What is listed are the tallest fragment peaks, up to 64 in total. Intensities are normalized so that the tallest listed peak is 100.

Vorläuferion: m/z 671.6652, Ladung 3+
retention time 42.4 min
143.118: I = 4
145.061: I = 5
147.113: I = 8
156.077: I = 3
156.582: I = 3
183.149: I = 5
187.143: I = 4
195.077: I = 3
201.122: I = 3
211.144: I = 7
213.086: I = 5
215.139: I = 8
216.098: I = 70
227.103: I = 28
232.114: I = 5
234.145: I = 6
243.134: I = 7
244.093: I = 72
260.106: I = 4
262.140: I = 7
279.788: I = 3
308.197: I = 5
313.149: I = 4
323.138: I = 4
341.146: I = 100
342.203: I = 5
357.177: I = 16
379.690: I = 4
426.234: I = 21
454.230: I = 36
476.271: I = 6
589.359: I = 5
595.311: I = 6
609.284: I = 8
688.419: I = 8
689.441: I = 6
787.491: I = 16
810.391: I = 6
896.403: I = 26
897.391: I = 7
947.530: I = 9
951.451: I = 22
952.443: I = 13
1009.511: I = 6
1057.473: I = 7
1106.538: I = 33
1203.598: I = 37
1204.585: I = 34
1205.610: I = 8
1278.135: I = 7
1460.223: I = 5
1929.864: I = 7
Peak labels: 147.113 y1 +K, 262.140 y2 +D, 609.284 y5 +FAE, 896.403 y8 +TAD, 1106.538 y10 +PL, 1203.598 y11 +P, 244.093 b2 +(cam)-DA, 357.177 b3 +I, 454.230 b4 +P, 145.061 a1, 216.098 a2, 426.234 a4, 183.149 int(IP-CO), 187.143 int(LT-CO), 211.144 int(IP), 215.139 int(LT), 227.103 int(PE), 308.197 int(LPP), 323.138 int(PEN-H2O), 341.146 int(PEN), 595.311 int(PPLTAD), 1204.585 y11 iso1
Leading candidate: (cam)-DAIPENLPPLTADFAEDK
Estimated confidence: favoured
Measured neutral mass: 2011.974 Da

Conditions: Sample conditions: organism: Helicobacter pylori. Proteins were digested with trypsin.